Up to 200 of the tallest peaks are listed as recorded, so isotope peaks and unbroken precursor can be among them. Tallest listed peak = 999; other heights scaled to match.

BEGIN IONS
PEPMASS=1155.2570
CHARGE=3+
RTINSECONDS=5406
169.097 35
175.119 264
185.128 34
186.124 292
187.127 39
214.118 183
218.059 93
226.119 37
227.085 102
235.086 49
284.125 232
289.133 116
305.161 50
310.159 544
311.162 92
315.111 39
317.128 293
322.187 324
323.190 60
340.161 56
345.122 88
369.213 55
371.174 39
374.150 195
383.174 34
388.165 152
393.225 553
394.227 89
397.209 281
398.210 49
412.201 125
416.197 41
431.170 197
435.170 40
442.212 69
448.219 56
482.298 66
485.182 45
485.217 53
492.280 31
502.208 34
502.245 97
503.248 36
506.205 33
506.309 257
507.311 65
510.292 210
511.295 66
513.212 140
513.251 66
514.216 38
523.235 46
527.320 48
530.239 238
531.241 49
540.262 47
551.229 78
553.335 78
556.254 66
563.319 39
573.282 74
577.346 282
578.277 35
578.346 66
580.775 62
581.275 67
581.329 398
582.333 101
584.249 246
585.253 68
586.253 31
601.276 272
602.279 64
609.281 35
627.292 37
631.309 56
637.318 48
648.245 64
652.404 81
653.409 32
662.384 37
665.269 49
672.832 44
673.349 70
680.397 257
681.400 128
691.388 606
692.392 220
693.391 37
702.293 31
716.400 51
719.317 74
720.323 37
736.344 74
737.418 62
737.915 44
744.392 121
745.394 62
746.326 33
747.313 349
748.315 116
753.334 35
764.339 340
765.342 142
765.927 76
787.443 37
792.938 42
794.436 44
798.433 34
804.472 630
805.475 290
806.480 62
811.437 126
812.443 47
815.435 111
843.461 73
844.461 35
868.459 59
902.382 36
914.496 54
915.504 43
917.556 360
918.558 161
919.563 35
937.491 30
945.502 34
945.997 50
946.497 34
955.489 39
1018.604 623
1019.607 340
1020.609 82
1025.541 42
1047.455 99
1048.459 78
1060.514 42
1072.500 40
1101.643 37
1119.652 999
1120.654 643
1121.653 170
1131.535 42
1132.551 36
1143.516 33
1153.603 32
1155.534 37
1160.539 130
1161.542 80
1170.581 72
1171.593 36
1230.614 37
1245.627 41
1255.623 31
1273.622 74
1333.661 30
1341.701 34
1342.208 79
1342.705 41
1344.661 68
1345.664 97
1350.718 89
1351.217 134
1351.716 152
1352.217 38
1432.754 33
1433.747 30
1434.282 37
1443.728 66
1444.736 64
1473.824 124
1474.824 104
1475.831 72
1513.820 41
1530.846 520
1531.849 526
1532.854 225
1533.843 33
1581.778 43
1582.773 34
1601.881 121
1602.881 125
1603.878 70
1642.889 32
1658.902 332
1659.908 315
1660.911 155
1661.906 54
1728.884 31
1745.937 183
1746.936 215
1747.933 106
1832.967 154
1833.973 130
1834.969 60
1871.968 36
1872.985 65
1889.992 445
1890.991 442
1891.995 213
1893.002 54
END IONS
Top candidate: NVC(+57.02)GVAYPGELLAVMGSSGAGK(+226.08)TTLLNALAFR
Match probability: 90%
Other contenders: n/a
Mods: carbamidomethylation on C3 and biotinylation on K22
Explained intensity: 80%
Backbone bonds with an ion: 28 of 31
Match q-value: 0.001
Residues the ladder does not order: N1-V2, P8-E10
Assignments:
- y1, 175.119
- int LA, 185.128
- a2, 186.124
- a2 M+1, 187.127
- b2, 214.118
- int C(+57.02)G, 218.059
- int PGE, 284.125
- y2-NH3, 305.161
- int VC(+57.02)G, 317.128
- y2, 322.187
- y2 M+1, 323.190
- b3, 374.150
- int C(+57.02)GVA, 388.165
- y3, 393.225
- y3 M+1, 394.227
- int PGEL, 397.209
- int PGEL M+1, 398.210
- int GK(+226.08), 412.201
- int VC(+57.02)GV, 416.197
- b4, 431.170
- a5, 502.245
- a5 M+1, 503.248
- y4, 506.309
- y4 M+1, 507.311
- int PGELL, 510.292
- int PGELL M+1, 511.295
- b5-NH3, 513.212
- int GK(+226.08)T, 513.251
- b5-NH3 M+1, 514.216
- b5, 530.239
- b5 M+1, 531.241
- int GAGK(+226.08), 540.262
- a6, 573.282
- y5, 577.346
- y5 M+1, 578.346
- int PGELLA, 581.329
- int PGELLA M+1, 582.333
- b6-NH3, 584.249
- b6-NH3 M+1, 585.253
- b6-NH3 M+2, 586.253
- b6, 601.276
- b6 M+1, 602.279
- y6, 691.388
- y6 M+1, 692.392
- y6 M+2, 693.391
- a7, 736.344
- y11^2+, 737.418
- y11^2+ M+1, 737.915
- b7-H2O, 746.326
- b7-NH3, 747.313
- b7-NH3 M+1, 748.315
- b7, 764.339
- b7 M+1, 765.342
- y12^2+, 765.927
- y7-NH3, 787.443
- y13-NH3^2+, 792.938
- y7, 804.472
- y7 M+1, 805.475
- y7 M+2, 806.480
- y8, 917.556
- y8 M+1, 918.558
- y8 M+2, 919.563
- y17^2+, 945.502
- y17^2+ M+1, 945.997
- y17^2+ M+2, 946.497
- y9, 1018.604
- y9 M+1, 1019.607
- y9 M+2, 1020.609
- b10, 1047.455
- b10 M+1, 1048.459
- y10-H2O, 1101.643
- y10, 1119.652
- y10 M+1, 1120.654
- y10 M+2, 1121.653
- a11, 1132.551
- b11-NH3, 1143.516
- b11, 1160.539
- b11 M+1, 1161.542
- a12, 1245.627
- b12-H2O, 1255.623
- b12, 1273.622
- y25-H2O^2+, 1341.701
- y25-NH3^2+, 1342.208
- y25-NH3^2+ M+1, 1342.705
- b13, 1344.661
- b13 M+1, 1345.664
- y25^2+, 1350.718
- y25^2+ M+1, 1351.217
- y25^2+ M+2, 1351.716
- y25^2+ M+3, 1352.217
- b14, 1443.728
- b14 M+1, 1444.736
- y11, 1473.824
- y11 M+1, 1474.824
- y11 M+2, 1475.831
- y12-NH3, 1513.820
- y12, 1530.846
- y12 M+1, 1531.849
- y12 M+2, 1532.854
- y13, 1601.881
- y13 M+1, 1602.881
- y13 M+2, 1603.878
- y14, 1658.902
- y14 M+1, 1659.908
- y14 M+2, 1660.911
- y14 M+3, 1661.906
- y15, 1745.937
- y15 M+1, 1746.936
- y15 M+2, 1747.933
- y16, 1832.967
- y16 M+1, 1833.973
- y16 M+2, 1834.969
- y17-H2O, 1871.968
- y17-H2O M+1, 1872.985
- y17, 1889.992
- y17 M+1, 1890.991
- y17 M+2, 1891.995
- y17 M+3, 1893.002

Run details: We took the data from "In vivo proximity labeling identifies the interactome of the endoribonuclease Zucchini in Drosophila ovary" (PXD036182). Species sampled: Drosophila melanogaster. The sample: material: ovary; genotype: transgenic Zucchini-TurboID; treatment: bait: Zucchini-TurboID; extract: streptavidin-enriched biotinylated peptides. Digestion of the proteins employed trypsin. For these measurements the instrument was Orbitrap Eclipse and fragmentation was done by HCD.